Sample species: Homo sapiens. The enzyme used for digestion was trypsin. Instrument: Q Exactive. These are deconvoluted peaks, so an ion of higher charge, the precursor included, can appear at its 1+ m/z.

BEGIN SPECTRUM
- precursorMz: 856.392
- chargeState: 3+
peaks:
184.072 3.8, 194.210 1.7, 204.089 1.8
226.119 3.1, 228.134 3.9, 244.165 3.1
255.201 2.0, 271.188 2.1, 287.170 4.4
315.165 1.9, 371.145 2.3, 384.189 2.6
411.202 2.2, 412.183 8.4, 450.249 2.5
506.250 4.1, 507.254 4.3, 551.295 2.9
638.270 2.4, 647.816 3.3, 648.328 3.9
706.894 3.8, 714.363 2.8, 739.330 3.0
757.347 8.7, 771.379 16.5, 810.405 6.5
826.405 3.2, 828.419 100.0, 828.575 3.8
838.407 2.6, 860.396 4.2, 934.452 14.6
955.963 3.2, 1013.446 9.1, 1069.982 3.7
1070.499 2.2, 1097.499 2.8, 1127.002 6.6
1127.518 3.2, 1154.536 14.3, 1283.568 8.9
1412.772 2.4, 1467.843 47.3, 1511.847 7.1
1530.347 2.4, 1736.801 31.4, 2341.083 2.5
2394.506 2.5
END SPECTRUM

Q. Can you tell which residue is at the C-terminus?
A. Arginine (R).

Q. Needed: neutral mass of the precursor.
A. M = (m/z − 1.00728) × 3 = 2566.154 Da.

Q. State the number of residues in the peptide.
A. 23 amino acid residues.

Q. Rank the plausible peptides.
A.
- GSGLNLC[Carbamidomethyl]EPNNKEGYYGYTGAFR [almost certain]

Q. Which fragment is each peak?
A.
y(15): 1736.80
y(7): 771.38
y(8): 934.45
y(10): 1154.54
y(17) 2+: 1013.45
y(11): 1283.57
b(5)-NH3: 412.18
y(19) 2+: 1127.00
a(4): 287.17
y(15)-NH3 2+: 860.40
b(3)-H2O: 184.07
y(18) 2+: 1069.98
y(5): 551.30
y(6): 714.36
y(9): 1097.50
y(4): 450.25
b(5)-H2O: 411.20
b(4): 315.17